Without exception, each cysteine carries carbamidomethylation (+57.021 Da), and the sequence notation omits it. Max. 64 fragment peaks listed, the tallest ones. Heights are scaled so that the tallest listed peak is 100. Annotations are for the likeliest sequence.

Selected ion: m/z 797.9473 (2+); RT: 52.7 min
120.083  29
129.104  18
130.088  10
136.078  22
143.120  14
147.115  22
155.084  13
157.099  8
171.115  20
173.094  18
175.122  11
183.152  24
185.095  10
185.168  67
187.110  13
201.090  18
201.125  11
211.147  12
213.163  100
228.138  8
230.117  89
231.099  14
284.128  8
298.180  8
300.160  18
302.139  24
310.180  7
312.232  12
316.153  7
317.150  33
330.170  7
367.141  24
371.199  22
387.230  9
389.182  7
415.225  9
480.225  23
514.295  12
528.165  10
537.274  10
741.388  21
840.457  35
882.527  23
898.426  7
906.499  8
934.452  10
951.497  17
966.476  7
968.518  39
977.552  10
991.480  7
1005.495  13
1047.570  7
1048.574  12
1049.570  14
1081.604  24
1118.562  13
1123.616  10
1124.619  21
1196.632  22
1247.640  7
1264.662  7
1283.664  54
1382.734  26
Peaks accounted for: y1 +K 147.115, y7 741.388, y7^2 371.199, y8 +V 840.457, y9 +Q 968.518, y10 +I 1081.604, y11 +D 1196.632, y12 +S 1283.664, y13 +V 1382.734, b2 +LV 213.163, b3 +V 312.232, b5 +SD 514.295, y1-H2O 129.104, y1-NH3 130.088, y9-NH3 951.497, a2 185.168, internal-EGP 284.128, internal-VSD 302.139, internal-SDI 316.153, internal-VSDI 415.225
Match: LVVSDIQVN(-nh3)EGPTLK
P(correct): 70%
Neutral mass: 1593.880 Da

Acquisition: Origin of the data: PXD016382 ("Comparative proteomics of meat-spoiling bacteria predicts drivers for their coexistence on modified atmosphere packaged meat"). Experimental condition: material: bacterial cells; medium: meat simulation medium; time: exponential growth phase. Protease used: trypsin. MS instrument: Q Exactive HF-X | fragmentation: HCD.